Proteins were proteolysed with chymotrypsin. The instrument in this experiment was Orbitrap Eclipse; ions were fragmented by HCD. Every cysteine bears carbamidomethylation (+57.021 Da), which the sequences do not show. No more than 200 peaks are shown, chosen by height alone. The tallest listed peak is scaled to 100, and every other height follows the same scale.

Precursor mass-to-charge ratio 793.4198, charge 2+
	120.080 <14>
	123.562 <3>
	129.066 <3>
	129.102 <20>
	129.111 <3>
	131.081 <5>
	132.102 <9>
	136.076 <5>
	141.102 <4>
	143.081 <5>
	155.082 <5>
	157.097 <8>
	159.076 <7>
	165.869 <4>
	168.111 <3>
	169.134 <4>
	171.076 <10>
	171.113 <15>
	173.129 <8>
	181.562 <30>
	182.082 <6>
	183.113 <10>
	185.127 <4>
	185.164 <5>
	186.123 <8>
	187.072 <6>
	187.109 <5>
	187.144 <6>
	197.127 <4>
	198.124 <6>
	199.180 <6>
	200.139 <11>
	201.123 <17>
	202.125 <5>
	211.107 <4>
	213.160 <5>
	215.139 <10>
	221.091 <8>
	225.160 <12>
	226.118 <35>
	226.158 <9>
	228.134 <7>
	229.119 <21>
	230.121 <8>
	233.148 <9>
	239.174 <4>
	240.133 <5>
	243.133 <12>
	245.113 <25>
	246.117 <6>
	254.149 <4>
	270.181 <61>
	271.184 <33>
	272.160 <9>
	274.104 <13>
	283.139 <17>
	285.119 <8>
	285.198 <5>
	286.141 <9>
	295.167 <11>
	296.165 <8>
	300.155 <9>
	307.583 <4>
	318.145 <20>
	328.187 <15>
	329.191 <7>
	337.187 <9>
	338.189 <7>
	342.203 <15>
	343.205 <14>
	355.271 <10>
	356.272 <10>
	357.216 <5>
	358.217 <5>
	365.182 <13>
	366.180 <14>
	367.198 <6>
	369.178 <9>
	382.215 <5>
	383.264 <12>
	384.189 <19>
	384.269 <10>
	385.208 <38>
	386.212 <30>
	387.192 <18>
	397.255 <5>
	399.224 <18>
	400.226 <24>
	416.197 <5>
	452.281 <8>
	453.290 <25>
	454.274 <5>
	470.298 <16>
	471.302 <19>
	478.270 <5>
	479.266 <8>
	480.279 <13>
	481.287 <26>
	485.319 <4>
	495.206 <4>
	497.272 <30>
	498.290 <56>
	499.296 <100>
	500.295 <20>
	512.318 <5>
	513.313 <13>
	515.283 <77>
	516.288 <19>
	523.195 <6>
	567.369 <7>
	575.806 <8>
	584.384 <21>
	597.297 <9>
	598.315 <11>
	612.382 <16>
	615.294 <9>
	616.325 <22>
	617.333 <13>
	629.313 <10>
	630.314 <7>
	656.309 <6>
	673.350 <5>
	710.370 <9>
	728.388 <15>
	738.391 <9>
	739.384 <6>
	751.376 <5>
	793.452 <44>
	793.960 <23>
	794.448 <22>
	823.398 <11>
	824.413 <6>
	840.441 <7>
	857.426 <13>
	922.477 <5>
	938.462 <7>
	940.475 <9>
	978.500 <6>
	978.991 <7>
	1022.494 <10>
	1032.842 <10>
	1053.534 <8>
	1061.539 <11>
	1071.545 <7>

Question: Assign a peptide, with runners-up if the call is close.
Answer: LSGELEVELTPQGTL - secure

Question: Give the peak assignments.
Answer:
* 132.102 = y1
* 233.148 = y2
* 515.283 = y5
* 616.325 = y6
* 201.123 = b2
* 387.192 = b4
* 629.313 = b6
* 728.388 = b7
* 857.426 = b8
* 1071.545 = b10
* 215.139 = y2-H2O
* 272.160 = y3-H2O
* 400.226 = y4-H2O
* 497.272 = y5-H2O
* 598.315 = y6-H2O
* 840.441 = y8-H2O
* 183.113 = b2-H2O
* 240.133 = b3-H2O
* 369.178 = b4-H2O
* 710.370 = b7-H2O
* 1053.534 = b10-H2O
* 173.129 = a2
* 274.104 = int SGE
* 283.139 = int PQG
* 300.155 = int GEL
* 342.203 = int LEV
* 384.189 = int TPQG
* 202.125 = b2 13C
* 516.288 = y5 13C
* 617.333 = y6 13C
* 630.314 = b6 13C

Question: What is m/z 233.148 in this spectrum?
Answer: m/z 233.148 represents y2, namely the last 2 residues (TL), charge 1+.

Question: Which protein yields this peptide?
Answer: Succinyl-CoA:3-ketoacid coenzyme A transferase 1, mitochondrial (OXCT1, P55809), residues 127 to 141.

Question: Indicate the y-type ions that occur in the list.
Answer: y1, y2, y5 and y6.